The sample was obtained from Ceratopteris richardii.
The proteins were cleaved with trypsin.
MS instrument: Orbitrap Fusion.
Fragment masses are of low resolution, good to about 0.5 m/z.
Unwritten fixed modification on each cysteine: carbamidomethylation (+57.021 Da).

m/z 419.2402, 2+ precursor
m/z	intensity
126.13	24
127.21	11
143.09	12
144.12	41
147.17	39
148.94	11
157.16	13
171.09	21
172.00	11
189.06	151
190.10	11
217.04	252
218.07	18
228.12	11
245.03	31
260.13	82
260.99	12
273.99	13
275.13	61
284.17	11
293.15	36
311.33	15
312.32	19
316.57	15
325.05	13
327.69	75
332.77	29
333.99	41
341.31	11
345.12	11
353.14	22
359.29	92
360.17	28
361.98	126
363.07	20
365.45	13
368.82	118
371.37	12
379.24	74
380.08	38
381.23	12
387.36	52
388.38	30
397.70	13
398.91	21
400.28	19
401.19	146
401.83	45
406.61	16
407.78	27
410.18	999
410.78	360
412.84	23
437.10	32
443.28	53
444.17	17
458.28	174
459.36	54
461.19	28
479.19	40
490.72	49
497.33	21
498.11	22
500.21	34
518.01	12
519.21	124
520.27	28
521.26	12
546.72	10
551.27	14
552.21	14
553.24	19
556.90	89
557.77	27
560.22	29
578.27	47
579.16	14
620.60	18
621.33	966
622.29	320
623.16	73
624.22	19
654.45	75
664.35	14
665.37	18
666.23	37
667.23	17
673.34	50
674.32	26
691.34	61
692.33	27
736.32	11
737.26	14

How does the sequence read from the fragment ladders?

A neutral mass of 836.466 Da follows from the precursor at m/z 419.2402 with charge 2+.

From a start of water plus a proton (19.018), the y ions read from the C-terminal end:
y1 147.17: +128.15 = K/Q
y2 260.13: +112.96 = L/I
y3 359.29: +99.16 = V
y4 458.28: +98.99 = V
y5 621.33: +163.05 = Y
MH+ minus the last y ion: 216.14 = perhaps D + T, or E + S (order unknown)

From a start of one proton (1.007), the b ions read from the N-terminal end:
b2 217.04: +216.03 = perhaps D + T, or E + S (order unknown)
b4 479.19: +262.15 = perhaps D + F, or D + M(+15.99), or M + M, or V + Y (order unknown)
b5 578.27: +99.08 = V
b6 691.34: +113.07 = L/I
What is left from the last b ion to MH+ less water: 128.12 = K/Q

Sequence with mass gaps: [216.03]YVVL(K/Q). L = Leu or Ile.

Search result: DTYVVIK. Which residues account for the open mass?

216.03 = DT (calculated 216.075)
Calculated mass 836.464 Da; observed 836.466 Da.

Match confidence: almost certain
Annotation:
147.17: y1
189.06: a2
217.04: b2
260.13: y2
359.29: y3
360.17: y3 M+1
361.98: y6++ or b3-H2O
410.18: precursor-H2O++
458.28: y4
459.36: y4 M+1
461.19: b4-H2O
479.19: b4
560.22: b5-H2O
578.27: b5
579.16: b5 M+1
621.33: y5
622.29: y5 M+1
673.34: b6-H2O
674.32: b6-H2O M+1
691.34: b6
692.33: b6 M+1